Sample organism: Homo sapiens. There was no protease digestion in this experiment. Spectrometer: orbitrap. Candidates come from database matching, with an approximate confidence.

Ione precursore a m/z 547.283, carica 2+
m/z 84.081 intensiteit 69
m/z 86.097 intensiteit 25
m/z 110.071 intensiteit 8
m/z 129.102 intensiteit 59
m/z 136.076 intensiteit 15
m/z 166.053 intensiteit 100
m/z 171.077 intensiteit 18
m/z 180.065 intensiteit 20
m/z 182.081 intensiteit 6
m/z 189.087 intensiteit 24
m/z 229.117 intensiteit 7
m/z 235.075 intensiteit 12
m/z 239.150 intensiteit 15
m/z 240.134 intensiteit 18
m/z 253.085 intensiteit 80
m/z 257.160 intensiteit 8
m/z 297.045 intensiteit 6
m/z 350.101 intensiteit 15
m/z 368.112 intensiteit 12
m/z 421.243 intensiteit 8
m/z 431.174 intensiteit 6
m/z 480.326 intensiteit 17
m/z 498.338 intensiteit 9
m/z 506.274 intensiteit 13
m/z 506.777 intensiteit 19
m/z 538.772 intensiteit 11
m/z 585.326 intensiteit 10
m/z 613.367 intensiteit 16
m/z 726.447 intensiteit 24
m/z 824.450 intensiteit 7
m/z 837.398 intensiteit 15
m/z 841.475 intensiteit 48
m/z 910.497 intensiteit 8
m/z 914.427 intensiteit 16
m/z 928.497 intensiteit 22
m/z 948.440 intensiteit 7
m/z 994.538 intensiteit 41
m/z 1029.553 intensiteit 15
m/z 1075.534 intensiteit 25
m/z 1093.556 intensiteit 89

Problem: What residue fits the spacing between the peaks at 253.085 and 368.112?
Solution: The gap comes to 115.027. The residue that fits is aspartate (D), residue mass 115.027.

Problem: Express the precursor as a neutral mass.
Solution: Neutral mass: 1092.551 Da; formula: (m/z − 1.00728) × 2.

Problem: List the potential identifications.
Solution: KQKIDLDSM[+15.9949] - 0.99

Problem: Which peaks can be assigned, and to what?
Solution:
  84.081 Imm-K-NH3
  86.097 Imm-L/I
  166.053 y1
  189.087 y2-CH4SO
  229.117 internal ID
  235.075 y2-H2O
  239.150 b2-H2O
  240.134 b2-NH3
  253.085 y2
  257.160 b2
  350.101 y3-H2O
  368.112 y3
  421.243 b7^2+
  431.174 internal DLDS
  480.326 b4-H2O
  498.338 b4
  538.772 precursor-NH3^2+
  613.367 b5
  726.447 b6
  824.450 b7-NH3
  837.398 y7
  841.475 b7
  910.497 b8-H2O
  928.497 b8
  948.440 y8-NH3
  1093.556 precursor

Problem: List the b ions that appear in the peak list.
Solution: b2, b4, b5, b6, b7 and b8.

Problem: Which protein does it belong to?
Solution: Centromere protein H (CENPH, Q9H3R5), residues 181 to 189.

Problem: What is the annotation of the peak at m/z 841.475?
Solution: The peak at m/z 841.475 comes from b7, that is, the first 7 residues (KQKIDLD), charge 1+.